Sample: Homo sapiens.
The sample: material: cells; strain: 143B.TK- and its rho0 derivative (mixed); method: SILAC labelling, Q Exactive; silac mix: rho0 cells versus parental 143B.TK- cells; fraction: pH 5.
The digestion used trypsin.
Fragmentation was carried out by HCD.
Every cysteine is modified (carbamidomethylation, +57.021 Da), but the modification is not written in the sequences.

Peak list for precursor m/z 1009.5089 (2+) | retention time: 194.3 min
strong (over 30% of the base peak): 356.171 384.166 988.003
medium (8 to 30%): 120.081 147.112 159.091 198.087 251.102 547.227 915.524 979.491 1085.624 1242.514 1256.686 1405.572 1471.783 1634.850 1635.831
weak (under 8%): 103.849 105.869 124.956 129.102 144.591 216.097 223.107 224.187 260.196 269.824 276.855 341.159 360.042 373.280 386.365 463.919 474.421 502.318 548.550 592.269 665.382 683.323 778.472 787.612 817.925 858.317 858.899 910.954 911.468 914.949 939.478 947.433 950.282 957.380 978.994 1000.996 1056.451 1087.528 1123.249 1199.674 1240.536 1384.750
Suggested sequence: [+43.0058]-PGWYSQGNAVHLYELLK (99%)
Formula: C94H136N24O26
Calculated mass: 2017.0058 Da
Intensity explained: 54%
Peak identities:
- 384.166: b3
- 356.171: a3
- 1471.783: y13
- 159.091: imm. W
- 1634.850: y14
- 915.524: y7
- 1256.686: y11
- 547.227: b4
- 147.112: y1
- 1085.624: y9
- 251.102: int(YS)
- 198.087: b2
- 817.925: y14++
- 939.478: y16++
- 665.382: y5
- 1000.996: prec-NH3++
- 373.280: y3
- 260.196: y2
- 1384.750: y12
- 129.102: y1-H2O
- 223.107: int(YS-CO)
- 1199.674: y10
- 1240.536: b11
- 910.954: y15++
- 778.472: y6
- 216.097: int(SQ)
- 502.318: y4